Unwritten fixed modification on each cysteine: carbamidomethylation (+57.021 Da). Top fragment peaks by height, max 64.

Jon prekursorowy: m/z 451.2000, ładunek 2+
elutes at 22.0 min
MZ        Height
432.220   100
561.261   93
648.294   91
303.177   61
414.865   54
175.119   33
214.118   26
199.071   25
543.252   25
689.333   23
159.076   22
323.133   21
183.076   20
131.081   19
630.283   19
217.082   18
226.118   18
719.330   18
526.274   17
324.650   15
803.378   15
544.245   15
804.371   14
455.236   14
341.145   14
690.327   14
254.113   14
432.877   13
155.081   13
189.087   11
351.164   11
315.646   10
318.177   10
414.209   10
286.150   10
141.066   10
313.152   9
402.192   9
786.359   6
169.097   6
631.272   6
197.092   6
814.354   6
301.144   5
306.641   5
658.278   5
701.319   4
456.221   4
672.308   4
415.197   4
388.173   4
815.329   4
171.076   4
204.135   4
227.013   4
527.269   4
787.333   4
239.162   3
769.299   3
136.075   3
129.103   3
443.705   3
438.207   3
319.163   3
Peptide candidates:
* [-17.0265]-QAASEEQR 90%
Formula: C35H56N12O16; Error: -9.2 ppm; Intensity explained: 69%; Source protein: Beta,beta-carotene 15,15'-dioxygenase (BCO1, Q9HAY6); Protein positions: 528-535; Organism: Homo sapiens; Order not shown by the fragments: Q1-A2
Peaks accounted for:
y1	175.119
y2	303.177
y3	432.220
y4	561.261
y5	648.294
y5(2+)	324.650
y6	719.330
b2	183.076
b3	254.113
b4	341.145
y2-17	286.150
y3-18	414.209
y3-17	415.197
y4-18	543.252
y5-18	630.283
y5-17	631.272
y5-18(2+)	315.646
y6-18	701.319
y6-18(2+)	351.164
b4-18	323.133
a2	155.081
a3	226.118
a4	313.152
int. AS-28	131.081
int. AS-18	141.066
int. AS	159.076
int. SE-28	189.087
int. SE-18	199.071
int. SE	217.082

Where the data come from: The analysed material came from Homo sapiens. Digestion was done with trypsin. For these spectra the fragmentation method was HCD.